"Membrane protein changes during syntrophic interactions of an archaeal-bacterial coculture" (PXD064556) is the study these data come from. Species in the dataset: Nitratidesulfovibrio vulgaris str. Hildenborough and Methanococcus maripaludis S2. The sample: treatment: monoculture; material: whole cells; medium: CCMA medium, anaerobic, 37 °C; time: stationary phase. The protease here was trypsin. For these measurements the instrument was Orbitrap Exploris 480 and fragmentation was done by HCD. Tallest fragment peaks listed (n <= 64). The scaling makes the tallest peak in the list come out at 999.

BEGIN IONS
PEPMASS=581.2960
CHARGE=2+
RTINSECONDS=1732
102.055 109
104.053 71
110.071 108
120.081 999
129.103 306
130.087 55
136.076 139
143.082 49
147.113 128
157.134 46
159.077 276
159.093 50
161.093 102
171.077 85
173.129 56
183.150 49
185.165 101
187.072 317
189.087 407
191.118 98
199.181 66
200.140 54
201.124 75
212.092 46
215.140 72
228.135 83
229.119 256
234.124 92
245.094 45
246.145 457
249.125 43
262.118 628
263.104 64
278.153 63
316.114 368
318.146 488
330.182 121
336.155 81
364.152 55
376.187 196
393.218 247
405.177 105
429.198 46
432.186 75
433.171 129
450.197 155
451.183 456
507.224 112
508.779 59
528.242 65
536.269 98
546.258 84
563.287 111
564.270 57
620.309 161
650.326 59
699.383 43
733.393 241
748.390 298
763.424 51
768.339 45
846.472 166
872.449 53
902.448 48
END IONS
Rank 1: DAEIILNMDK [weak] or DAELILNMDK [weak]
Measured neutral mass: 1160.577 Da
Marked peaks for the first candidate: 102.055 imm E, 104.053 imm M, 129.103 y(1)-H2O, 130.087 y(1)-NH3, 147.113 y(1), 159.077 a(2), 187.072 b(2), 316.114 b(3), 429.198 b(4), 507.224 y(4), 620.309 y(5), 733.393 y(6), 846.472 y(7)